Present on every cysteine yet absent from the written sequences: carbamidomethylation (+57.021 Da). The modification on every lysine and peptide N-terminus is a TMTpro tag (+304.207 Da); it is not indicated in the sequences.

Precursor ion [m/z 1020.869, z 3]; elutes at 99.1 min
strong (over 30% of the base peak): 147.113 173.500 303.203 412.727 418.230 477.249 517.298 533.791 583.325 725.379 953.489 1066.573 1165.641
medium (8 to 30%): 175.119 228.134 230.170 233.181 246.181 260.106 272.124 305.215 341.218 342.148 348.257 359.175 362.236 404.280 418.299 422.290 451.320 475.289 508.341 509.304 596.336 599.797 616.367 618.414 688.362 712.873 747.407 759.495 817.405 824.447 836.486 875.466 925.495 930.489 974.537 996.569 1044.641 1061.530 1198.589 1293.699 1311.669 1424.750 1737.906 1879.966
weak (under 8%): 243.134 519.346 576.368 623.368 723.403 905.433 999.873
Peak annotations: 175.119: y1 +R | 688.362: y6 | 817.405: y7 +E | 930.489: y8 +L | 1061.530: y9 +M | 1198.589: y10 +H | 599.797: y10²⁺ | 1311.669: y11 +L | 1424.750: y12 +L | 418.299: b1 +I | 519.346: b2 +T | 576.368: b3 +G | 723.403: b4 +M(ox) | 836.486: b5 +L | 583.325: y5-H2O | 305.215: tag ion
Candidates, best first:
1. ITGM(ox)LLEIDNSELLHMLESPESLR: confident, 99%
Modifications: oxidation on M4 | Formula: C126[13C]7H223N31[15N]2O44S2 | Calculated monoisotopic mass: 3059.5844 Da | Observed mass: 3059.585 Da

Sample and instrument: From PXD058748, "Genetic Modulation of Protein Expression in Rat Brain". The sample under study is from Rattus norvegicus. Conditions of this sample: material: whole brain. Cleaved with trypsin. For these measurements the instrument was Orbitrap Fusion and fragmentation was done by HCD.